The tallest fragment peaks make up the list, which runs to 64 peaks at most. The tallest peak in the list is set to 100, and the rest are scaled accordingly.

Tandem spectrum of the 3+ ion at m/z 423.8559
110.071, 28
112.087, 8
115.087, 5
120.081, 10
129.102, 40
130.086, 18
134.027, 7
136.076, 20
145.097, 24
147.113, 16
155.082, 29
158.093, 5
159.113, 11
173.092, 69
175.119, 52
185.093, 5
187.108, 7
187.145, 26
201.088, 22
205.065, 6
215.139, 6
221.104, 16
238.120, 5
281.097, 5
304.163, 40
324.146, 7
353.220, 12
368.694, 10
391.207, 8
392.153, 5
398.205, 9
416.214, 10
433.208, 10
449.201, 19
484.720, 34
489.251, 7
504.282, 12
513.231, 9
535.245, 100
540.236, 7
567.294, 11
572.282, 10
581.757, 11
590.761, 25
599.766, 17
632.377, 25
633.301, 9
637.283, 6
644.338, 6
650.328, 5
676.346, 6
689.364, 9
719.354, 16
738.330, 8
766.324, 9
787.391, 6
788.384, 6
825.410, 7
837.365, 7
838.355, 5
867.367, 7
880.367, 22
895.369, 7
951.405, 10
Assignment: AETAC[Carboxymethyl]FREER
Est. probability: 0.99
Chemical formula: C51H80N16O20S
Monoisotopic mass: 1268.5455 Da
Mass error: +0.3 ppm
Intensity explained: 49%
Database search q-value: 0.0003
Measured neutral mass: 1268.546 Da
Peaks accounted for:
mz,ion
112.087,imm(R-NH3)
120.081,imm(F)
158.093,y1-NH3
173.092,a2
175.119,y1
201.088,b2
304.163,y2
368.694,y5++
433.208,y3
449.201,y6++
484.720,y7++
535.245,y8++
572.282,y4-NH3
590.761,y9-H2O++
599.766,y9++
719.354,y5-NH3
837.365,b7
880.367,y6-NH3
951.405,y7-NH3

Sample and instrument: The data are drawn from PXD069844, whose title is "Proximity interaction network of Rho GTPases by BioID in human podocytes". The sample was prepared from Homo sapiens. Sample details: material: immortalized podocytes, streptavidin pulldown; treatment: BioID bait Cdc42; genotype: wild type. The proteins underwent trypsin digestion. Acquisition was done on Orbitrap Fusion.